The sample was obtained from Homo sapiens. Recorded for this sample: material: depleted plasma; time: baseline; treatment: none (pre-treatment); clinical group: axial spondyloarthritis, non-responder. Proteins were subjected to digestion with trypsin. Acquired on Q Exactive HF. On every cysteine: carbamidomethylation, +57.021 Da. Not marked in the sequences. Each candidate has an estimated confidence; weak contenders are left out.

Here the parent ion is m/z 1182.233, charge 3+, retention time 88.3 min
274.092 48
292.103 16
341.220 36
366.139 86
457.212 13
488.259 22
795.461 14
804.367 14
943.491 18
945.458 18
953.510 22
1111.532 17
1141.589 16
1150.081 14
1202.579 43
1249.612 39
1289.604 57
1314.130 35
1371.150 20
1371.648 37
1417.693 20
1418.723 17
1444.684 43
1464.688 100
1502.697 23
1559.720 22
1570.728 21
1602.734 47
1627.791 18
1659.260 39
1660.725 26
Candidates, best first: {"VQLSNDFDEYIM(+15.99)AIEQ(+0.98)TIKSGSDEVQVGQQR": 0.80}
Neutral mass: 3543.677 Da
Fragment ions:
m/z 341.220: b3
m/z 488.259: y4
m/z 943.491: y8
m/z 945.458: y17(2+)
m/z 1202.579: y11
m/z 1289.604: y12
m/z 1371.150: y24(2+)
m/z 1371.648: y24(2+) 13C
m/z 1417.693: y13
m/z 1444.684: y25(2+)
m/z 1570.728: y28-CH4SO(2+)
m/z 1602.734: y28(2+)
m/z 1659.260: y29(2+)